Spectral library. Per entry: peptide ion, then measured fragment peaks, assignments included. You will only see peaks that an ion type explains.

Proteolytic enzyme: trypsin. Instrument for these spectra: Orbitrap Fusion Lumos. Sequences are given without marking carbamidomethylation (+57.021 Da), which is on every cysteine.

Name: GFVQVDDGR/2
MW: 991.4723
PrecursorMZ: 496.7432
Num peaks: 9
175.119 23 y1
177.102 54 a2
205.097 40 b2
232.140 29 y2
462.193 39 y4
561.262 90 y5
672.295 36 y6-NH3
689.320 100 y6
788.389 40 y7
How sure: 99%